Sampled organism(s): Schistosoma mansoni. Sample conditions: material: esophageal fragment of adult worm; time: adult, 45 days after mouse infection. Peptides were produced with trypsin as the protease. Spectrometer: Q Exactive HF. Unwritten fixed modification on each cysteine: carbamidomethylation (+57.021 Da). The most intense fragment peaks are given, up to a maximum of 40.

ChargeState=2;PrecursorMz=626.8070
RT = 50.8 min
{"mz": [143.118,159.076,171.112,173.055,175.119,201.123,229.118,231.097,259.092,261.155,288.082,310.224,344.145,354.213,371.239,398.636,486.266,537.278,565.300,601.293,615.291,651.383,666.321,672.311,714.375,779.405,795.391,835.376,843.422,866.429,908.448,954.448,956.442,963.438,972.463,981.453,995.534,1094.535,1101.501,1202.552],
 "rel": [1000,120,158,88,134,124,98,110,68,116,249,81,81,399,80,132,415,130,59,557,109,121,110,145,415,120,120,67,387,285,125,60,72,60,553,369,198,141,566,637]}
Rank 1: SALDATESMLSK 0.90
Modifications: none; Formula: C51H89N13O21S; Explained intensity: 13%; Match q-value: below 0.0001; Protein: TMF_TATA_bd domain-containing protein (A0A3Q0KU06); Taxon: Schistosoma mansoni; Residues whose order the peaks leave open: S1-A2, T6-E7, S8-K12
Fragment matches: y(5) 565.30, y(7) +TE 795.39, y(8) +A 866.43, y(9) +D 981.45, y(10) +L 1094.54, b(2) +SA 159.08, y(9)-H2O 963.44